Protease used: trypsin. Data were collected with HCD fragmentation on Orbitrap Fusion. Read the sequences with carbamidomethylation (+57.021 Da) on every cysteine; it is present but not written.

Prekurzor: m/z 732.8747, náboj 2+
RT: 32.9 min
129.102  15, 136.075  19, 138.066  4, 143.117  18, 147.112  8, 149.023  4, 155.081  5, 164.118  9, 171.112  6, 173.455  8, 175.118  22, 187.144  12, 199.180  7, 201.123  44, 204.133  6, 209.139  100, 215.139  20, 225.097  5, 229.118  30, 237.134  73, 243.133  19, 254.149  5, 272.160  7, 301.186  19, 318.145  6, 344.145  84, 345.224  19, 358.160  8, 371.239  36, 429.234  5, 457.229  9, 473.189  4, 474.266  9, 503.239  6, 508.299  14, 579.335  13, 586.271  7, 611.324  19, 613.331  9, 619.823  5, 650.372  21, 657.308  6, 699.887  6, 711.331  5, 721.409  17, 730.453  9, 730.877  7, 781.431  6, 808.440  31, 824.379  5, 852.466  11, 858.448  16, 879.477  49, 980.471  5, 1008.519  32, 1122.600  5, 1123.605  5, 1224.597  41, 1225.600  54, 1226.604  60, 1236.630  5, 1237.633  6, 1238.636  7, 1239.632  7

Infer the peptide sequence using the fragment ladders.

The 2+ precursor at m/z 732.8747 corresponds to a neutral mass of 1463.735 Da.

Series: y; read from: C-terminus; start: water plus a proton (19.018):
y1 175.118: +156.100 = R
y3 371.239: +196.121 = a gap that fits P + V (order open)
y4 508.299: +137.060 = H
y5 579.335: +71.036 = A
y6 650.372: +71.037 = A
y7 721.409: +71.037 = A
y8 808.440: +87.031 = S
y9 879.477: +71.037 = A
y10 1008.519: +129.042 = E
y12 1236.630: +228.111 = a gap that fits D + L/I, or E + V, or M + P (order open)
Remaining mass between the last y ion and MH+: 228.11 = a gap that fits D + L/I, or E + V, or M + P (order open)

b ions, from the N-terminus, starting at a proton (1.007):
b2 229.118: +228.111 = a gap that fits D + L/I, or E + V, or M + P (order open)
b3 344.145: +115.027 = D
b4 457.229: +113.084 = L/I
b5 586.271: +129.042 = E
b6 657.308: +71.037 = A

That gives <228.111>DLEASAAAH<196.121>R; these steps do not settle the rest. L stands for leucine or isoleucine, which have the same mass.

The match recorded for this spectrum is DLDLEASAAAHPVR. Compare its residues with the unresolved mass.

DL accounts for the 228.111 gap (calc. 228.111).
PV accounts for the 196.121 gap (calc. 196.121).
Its calculated mass is 1463.737 Da, and the precursor gives 1463.735.

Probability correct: 0.99
Matched peaks: y1 175.118, a2 201.123, b2 229.118, b3 344.145, int DLE 358.160, y3 371.239, a4 429.234, b4 457.229, y4 508.299, y5 579.335, b5 586.271, y6 650.372, b6 657.308, y7 721.409, y8 808.440, y9 879.477, y10 1008.519, y12 1236.630, y12 13C 1237.633, y12 13C2 1238.636, y12 13C3 1239.632